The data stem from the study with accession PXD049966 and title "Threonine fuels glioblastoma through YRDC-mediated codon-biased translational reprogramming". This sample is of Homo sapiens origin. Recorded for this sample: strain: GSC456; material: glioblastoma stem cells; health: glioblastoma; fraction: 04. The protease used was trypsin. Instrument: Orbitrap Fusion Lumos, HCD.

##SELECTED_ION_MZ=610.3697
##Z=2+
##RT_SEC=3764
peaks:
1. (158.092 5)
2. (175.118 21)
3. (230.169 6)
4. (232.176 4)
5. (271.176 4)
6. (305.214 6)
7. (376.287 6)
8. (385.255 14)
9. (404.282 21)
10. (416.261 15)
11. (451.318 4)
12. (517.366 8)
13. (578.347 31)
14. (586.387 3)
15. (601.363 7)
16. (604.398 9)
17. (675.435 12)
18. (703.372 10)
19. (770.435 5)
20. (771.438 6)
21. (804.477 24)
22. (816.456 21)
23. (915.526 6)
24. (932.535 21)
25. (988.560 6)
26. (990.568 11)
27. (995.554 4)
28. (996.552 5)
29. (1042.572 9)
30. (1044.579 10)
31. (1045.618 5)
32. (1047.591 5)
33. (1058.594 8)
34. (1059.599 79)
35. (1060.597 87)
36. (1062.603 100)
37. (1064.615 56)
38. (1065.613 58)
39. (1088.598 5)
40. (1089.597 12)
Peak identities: y1-NH3 at 158.092, y1 at 175.118, y2-NH3 at 271.176, whole tag at 305.214, a1 at 376.287, b1 at 404.282, y3 at 416.261, b2 at 517.366, b3-H2O at 586.387, precursor-H2O^2+ at 601.363, b3 at 604.398, b4 at 675.435, y6 at 703.372, b5 at 804.477, y7 at 816.456, b6 at 932.535, b7 at 1045.618
Proposed sequence: [+304.2071]-VLSAEQLR
Reliability: probable
Competing matches: none close
PTMs: a TMTpro tag on the N-terminus; Calculated mass: 1218.7257 Da; Error: -0.7 ppm; Bond coverage: 7 of 7; Precursor neutral mass: 1218.725 Da; Cleavage: one end was not made by the enzyme